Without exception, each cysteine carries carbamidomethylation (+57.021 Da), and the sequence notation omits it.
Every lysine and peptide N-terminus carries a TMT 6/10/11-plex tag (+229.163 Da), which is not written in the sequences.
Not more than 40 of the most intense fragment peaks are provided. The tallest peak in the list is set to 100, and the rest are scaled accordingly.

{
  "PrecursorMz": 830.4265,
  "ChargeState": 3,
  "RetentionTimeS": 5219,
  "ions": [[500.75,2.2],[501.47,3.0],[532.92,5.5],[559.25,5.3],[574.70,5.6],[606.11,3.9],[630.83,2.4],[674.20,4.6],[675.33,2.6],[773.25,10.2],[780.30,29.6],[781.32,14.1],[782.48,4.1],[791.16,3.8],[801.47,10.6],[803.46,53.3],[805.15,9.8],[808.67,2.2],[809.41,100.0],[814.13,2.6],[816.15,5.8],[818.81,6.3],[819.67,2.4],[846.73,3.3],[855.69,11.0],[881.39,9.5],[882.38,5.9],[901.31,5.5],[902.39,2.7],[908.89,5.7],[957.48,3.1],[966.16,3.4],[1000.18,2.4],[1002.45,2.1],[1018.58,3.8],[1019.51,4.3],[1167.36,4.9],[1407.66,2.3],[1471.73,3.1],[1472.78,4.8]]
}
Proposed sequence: TLDDVQYM[Oxidation]IFHTPFCK
Estimated probability: 0.85
Formula: C108[13C]8H175N23[15N]2O31S2; Calculated mass: 2488.2536 Da; Intensity explained: 33%; Backbone bonds with an ion: 7 of 15; Protein: Hydroxymethylglutaryl-CoA synthase, mitochondrial (Hmgcs2, P54869); Protein positions: 291-306; Taxon: Mus musculus; Peptide ends: one end was not made by the enzyme; Order not fixed by the main ion series: T1-D3, Y7-F10, P13-K16
Annotation: 559.25 (b3), 630.83 (y8-H2O²⁺), 674.20 (b4), 675.33 (b4 iso1), 773.25 (b5), 780.30 (y4), 781.32 (y4 iso1), 805.15 (b11²⁺), 855.69 (b12²⁺), 881.39 (y5), 882.38 (y5 iso1), 901.31 (b6), 902.39 (b6 iso1), 908.89 (y12²⁺), 1471.73 (b10)

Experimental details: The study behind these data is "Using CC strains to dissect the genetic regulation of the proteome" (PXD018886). Biological source: Mus musculus. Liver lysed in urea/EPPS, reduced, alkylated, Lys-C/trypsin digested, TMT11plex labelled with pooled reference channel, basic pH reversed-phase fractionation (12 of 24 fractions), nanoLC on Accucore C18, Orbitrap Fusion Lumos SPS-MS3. Sample conditions: material: liver; strain: Collaborative Cross inbred strains (mixed); mixed: 10 Collaborative Cross mice of both sexes plus pooled reference channel. The proteins had been digested by trypsin. For these measurements the instrument was Orbitrap Fusion Lumos and fragmentation was done by CID. Fragment tolerance: 0.5 m/z.